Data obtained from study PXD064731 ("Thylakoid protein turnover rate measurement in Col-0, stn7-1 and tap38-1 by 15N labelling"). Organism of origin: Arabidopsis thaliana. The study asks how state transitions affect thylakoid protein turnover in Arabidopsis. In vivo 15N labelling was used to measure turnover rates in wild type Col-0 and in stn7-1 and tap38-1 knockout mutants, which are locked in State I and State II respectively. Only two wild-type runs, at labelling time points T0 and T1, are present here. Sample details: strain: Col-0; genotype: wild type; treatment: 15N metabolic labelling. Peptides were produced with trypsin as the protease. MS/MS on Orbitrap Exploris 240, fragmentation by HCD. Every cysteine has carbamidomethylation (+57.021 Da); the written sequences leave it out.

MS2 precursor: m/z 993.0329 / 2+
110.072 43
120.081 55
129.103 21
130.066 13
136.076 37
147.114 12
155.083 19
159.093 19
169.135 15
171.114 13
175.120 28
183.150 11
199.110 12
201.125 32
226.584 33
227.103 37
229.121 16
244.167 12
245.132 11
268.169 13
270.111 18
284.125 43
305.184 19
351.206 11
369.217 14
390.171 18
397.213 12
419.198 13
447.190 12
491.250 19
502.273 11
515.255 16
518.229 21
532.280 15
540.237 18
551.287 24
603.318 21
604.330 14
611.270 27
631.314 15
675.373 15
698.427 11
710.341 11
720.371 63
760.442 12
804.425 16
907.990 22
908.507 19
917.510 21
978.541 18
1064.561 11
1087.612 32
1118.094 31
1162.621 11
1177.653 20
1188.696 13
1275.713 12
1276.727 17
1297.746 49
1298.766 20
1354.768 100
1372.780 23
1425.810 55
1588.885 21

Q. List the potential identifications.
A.
1) IGPEYAGPLGILQ[Deamidated]ALADGTK - very strong

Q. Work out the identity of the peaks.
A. {"1354.768": "y14", "1425.810": "y15", "1297.746": "y13", "284.125": "internal-GPE", "136.076": "Y immonium", "1087.612": "y11", "907.990": "y18^2+", "1588.885": "y16", "917.510": "y9", "129.103": "y1-18", "603.318": "a6", "518.229": "internal-PEYAG", "305.184": "y3", "491.250": "y5", "390.171": "internal-PEY", "804.425": "y8", "675.373": "y7", "631.314": "b6", "369.217": "a4", "604.330": "y6", "171.114": "b2", "268.169": "b3", "397.213": "b4", "447.190": "internal-GPEY", "147.114": "y1"}

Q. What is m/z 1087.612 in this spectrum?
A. Ion: y11. m/z: 1087.612. Corresponds to the last 11 residues (GILQALADGTK), charge 1+.

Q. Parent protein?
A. NAD(P)H-quinone oxidoreductase subunit 1, chloroplastic (ndhA, Q37165), residues 62 to 81.

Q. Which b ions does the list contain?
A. b2, b3, b4 and b6.